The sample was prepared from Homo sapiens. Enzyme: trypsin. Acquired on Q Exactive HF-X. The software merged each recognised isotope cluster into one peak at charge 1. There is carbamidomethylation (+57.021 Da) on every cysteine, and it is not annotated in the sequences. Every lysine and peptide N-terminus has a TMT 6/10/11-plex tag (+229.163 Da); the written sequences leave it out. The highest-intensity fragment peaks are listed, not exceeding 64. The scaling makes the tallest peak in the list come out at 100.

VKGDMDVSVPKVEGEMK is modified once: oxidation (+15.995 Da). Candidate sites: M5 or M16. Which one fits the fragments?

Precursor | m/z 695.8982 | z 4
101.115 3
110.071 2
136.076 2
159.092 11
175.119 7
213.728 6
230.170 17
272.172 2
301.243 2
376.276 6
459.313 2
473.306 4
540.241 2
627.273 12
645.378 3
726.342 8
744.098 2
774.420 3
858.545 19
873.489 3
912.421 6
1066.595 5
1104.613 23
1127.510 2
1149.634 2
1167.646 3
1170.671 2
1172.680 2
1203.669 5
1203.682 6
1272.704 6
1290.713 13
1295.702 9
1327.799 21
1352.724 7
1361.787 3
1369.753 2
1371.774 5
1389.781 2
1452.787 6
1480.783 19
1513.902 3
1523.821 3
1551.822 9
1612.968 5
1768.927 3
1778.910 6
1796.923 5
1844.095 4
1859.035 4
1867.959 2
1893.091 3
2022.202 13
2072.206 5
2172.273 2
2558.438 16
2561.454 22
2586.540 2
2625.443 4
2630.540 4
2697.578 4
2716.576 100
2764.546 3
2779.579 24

Localized to M16: VKGDMDVSVPKVEGEM(+15.99)K. Looking at b6 at 1104.613, b7 at 1203.682 and b8 at 1290.713, the match is with M16, not with M5.

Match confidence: 99%
Fragment annotation:
y1 376.28
b4 858.55
b6 1104.61
b7 1203.68
b8 1290.71
b9 1389.78
b11 1844.10
b13 2072.21
y2-CH4SO 459.31
y4-CH4SO 645.38
y5-CH4SO 774.42
y6-CH4SO 873.49
y8-CH4SO 1327.80
y10-CH4SO 1513.90
y11-CH4SO 1612.97
y13-CH4SO 1859.04
b8-H2O 1272.70
b9-H2O 1371.77
a1 301.24
a9 1361.79
tag ion 230.17